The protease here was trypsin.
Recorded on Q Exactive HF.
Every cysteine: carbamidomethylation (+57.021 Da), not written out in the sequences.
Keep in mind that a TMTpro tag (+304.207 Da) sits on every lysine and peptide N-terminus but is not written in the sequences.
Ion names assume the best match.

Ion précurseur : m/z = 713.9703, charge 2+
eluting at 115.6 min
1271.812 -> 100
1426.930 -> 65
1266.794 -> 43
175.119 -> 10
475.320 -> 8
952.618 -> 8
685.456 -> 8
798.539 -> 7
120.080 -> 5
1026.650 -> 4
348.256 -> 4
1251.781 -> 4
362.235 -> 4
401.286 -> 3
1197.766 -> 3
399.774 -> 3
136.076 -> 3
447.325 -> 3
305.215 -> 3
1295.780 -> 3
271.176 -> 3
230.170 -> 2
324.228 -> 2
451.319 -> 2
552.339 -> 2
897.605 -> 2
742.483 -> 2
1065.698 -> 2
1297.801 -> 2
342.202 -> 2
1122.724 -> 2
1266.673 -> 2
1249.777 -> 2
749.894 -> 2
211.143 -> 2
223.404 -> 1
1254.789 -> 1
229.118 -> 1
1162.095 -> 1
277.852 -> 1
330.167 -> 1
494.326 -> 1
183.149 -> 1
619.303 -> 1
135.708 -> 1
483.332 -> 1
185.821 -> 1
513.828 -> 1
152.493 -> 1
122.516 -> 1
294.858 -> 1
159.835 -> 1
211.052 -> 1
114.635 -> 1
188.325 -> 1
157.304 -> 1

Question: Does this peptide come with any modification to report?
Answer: No reportable modification.

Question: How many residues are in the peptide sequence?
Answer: The peptide is 10 residues long.

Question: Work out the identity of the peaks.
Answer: y(1) 175.119 | y(3) 401.286 | y(6) 742.483 | y(8) 952.618 | y(9) 1065.698 | b(1) 362.235 | b(2) 475.320 | b(4) 685.456 | b(5) 798.539 | b(6) 897.605 | b(7) 1026.650 | y(2)-NH3 271.176 | a(2) 447.325 | precursor 1426.930 | whole tag 305.215

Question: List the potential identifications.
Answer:
1. GLPILVELLR - 99%